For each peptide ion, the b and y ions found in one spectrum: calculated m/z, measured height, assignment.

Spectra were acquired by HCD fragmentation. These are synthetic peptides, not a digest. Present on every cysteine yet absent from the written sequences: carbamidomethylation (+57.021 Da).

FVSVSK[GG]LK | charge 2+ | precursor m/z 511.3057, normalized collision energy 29
147.113/10% (y1)
247.144/17% (b2)
260.197/3% (y2)
334.176/3% (b3)
388.237/1% (y6 2+)
437.771/3% (y7 2+)
502.335/3% (y3)
589.367/23% (y4)
688.435/10% (y5)
775.467/100% (y6)
874.536/9% (y7)

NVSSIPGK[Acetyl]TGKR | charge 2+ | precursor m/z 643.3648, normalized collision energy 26
175.119/3% (y1)
214.119/28% (b2)
301.151/5% (b3)
360.235/1% (y3)
388.183/7% (b4)
393.235/9% (y7 2+)
449.777/2% (y8 2+)
461.283/3% (y4)
493.293/2% (y9 2+)
501.267/3% (b5)
536.809/15% (y10 2+)
586.343/2% (y11 2+)
688.410/3% (y6)
785.463/100% (y7)
898.547/6% (y8)
985.579/9% (y9)
1072.611/26% (y10)

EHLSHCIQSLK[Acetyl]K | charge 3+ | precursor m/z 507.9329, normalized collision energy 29
147.113/20% (y1)
267.109/38% (b2)
302.646/6% (b5 2+)
317.218/30% (y2)
323.200/1% (y5 2+)
379.742/1% (y6 2+)
380.193/9% (b3)
382.661/31% (b6 2+)
430.302/11% (y3)
439.203/9% (b7 2+)
459.758/8% (y7 2+)
467.225/4% (b4)
503.232/9% (b8 2+)
517.334/53% (y4)
528.287/33% (y8 2+)
546.748/8% (b9 2+)
571.803/48% (y9 2+)
603.290/4% (b10 2+)
604.284/8% (b5)
628.345/100% (y10 2+)
645.393/55% (y5)
688.343/2% (b11 2+)
696.874/6% (y11 2+)
758.477/28% (y6)
764.314/10% (b6)
877.398/5% (b7)
918.508/20% (y7)
1092.489/1% (b9)
1205.573/3% (b10)

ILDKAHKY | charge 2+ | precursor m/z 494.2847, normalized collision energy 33
182.081/8% (y1)
227.175/22% (b2)
310.176/28% (y2)
323.687/5% (y5 2+)
342.202/5% (b3)
381.201/15% (y6 2+)
403.748/32% (b7 2+)
437.743/50% (y7 2+)
447.235/23% (y3)
518.272/16% (y4)
541.334/6% (b5)
646.367/23% (y5)
678.393/15% (b6)
761.394/100% (y6)
806.488/3% (b7)
874.478/54% (y7)

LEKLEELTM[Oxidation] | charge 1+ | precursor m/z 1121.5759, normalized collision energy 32
166.053/18% (y1)
243.134/29% (b2)
267.101/38% (y2)
371.229/43% (b3)
380.185/11% (y3)
484.313/80% (b4)
613.356/100% (b5)
638.270/5% (y5)
742.398/84% (b6)
855.482/63% (b7)
879.449/13% (y7)
956.530/37% (b8)

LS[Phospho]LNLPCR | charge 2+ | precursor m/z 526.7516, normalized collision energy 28
175.119/4% (y1)
281.090/5% (b2)
330.168/2% (y5 2+)
335.150/3% (y2)
432.202/100% (y3)
508.217/4% (b4)
545.286/27% (y4)
659.329/42% (y5)
772.413/14% (y6)
939.412/7% (y7)

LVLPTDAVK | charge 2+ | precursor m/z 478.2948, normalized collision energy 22
147.113/2% (y1)
213.160/79% (b2)
315.676/6% (y6 2+)
326.244/20% (b3)
372.219/50% (y7 2+)
630.346/83% (y6)
743.430/100% (y7)
842.498/7% (y8)

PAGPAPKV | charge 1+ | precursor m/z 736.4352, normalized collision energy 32
169.097/9% (b2)
226.119/32% (b3)
246.181/7% (y2)
323.171/10% (b4)
343.234/85% (y3)
394.208/100% (b5)
414.271/6% (y4)
491.261/8% (b6)
511.324/21% (y5)
568.345/58% (y6)
619.356/27% (b7)
639.382/22% (y7)

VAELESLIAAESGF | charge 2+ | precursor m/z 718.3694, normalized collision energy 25
166.086/100% (y1)
171.113/14% (b2)
223.108/60% (y2)
300.155/16% (b3)
310.140/61% (y3)
439.182/23% (y4)
510.219/29% (y5)
581.257/79% (y6)
629.314/14% (b6)
694.341/22% (y7)
742.398/39% (b7)
855.482/43% (b8)
926.519/33% (b9)
997.556/17% (b10)
1126.599/14% (b11)
1213.631/9% (b12)

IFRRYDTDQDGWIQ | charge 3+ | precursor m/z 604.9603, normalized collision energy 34
147.076/100% (y1)
260.160/19% (y2)
261.160/2% (b2)
417.261/1% (b3)
426.230/26% (b6 2+)
476.754/2% (b7 2+)
534.267/67% (b8 2+)
573.362/1% (b4)
598.296/7% (b9 2+)
655.810/77% (b10 2+)
684.321/71% (b11 2+)
746.347/5% (y6)
776.861/4% (y12 2+)
777.360/52% (b12 2+)
833.902/6% (b13 2+)
851.452/5% (b6)
1067.527/3% (b8)
1367.634/2% (b11)

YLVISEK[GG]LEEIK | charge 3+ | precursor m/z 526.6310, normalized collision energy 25
147.113/8% (y1)
260.197/9% (y2)
277.155/48% (b2)
376.223/12% (b3)
389.239/5% (y3)
437.256/6% (y6 2+)
474.263/1% (b7 2+)
489.307/3% (b4)
501.777/3% (y7 2+)
518.282/14% (y4)
545.293/33% (y8 2+)
601.835/40% (y9 2+)
631.366/16% (y5)
651.369/100% (y10 2+)
707.911/19% (y11 2+)
873.504/5% (y6)
1002.547/3% (y7)
1089.579/22% (y8)
1202.663/2% (y9)

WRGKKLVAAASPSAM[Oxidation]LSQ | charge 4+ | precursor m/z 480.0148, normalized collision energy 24
147.076/61% (y1)
234.108/19% (y2)
337.547/1% (b9 3+)
343.188/3% (b2)
347.193/4% (y3)
361.226/5% (b10 3+)
385.245/1% (b6 2+)
390.237/11% (b11 3+)
422.587/3% (b12 3+)
434.779/4% (b7 2+)
451.598/2% (b13 3+)
470.298/8% (b8 2+)
475.277/6% (b14 3+)
494.228/3% (y4)
505.817/14% (b9 2+)
524.289/20% (b15 3+)
528.304/2% (b4)
541.335/47% (b10 2+)
561.984/2% (b16 3+)
565.265/5% (y5)
584.851/100% (b11 2+)
590.994/12% (b17 3+)
652.297/2% (y6)
676.893/7% (b13 2+)
712.412/28% (b14 2+)
749.350/11% (y7)
785.930/24% (b15 2+)
842.472/2% (b16 2+)